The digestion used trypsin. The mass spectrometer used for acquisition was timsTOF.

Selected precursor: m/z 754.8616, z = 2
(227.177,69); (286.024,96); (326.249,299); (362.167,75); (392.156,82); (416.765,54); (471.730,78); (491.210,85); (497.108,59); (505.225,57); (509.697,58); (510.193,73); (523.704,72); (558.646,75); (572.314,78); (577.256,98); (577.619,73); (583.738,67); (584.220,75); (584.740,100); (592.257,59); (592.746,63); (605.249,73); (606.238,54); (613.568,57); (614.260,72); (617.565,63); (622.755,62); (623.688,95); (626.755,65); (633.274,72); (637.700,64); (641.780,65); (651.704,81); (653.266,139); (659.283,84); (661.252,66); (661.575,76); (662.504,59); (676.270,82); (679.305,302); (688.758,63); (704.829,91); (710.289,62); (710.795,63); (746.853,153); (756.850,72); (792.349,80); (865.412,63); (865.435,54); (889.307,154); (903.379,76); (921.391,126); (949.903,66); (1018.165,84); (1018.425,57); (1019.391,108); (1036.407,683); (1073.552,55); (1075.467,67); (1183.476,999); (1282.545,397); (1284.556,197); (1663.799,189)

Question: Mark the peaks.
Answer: 227.177 (b_2), 326.249 (b_3), 491.210 (int(VFDE)), 510.193 (y_9-17^2), 577.256 (y_5), 583.738 (y_10-17^2), 592.257 (y_10^2), 633.274 (y_11-17^2), 641.780 (y_11^2), 792.349 (y_7), 903.379 (y_8-18), 921.391 (y_8), 1018.425 (y_9-18), 1019.391 (y_9-17), 1036.407 (y_9), 1183.476 (y_10), 1282.545 (y_11)

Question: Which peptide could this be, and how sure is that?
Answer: {"IIVFDENTDEASR": "near certain"}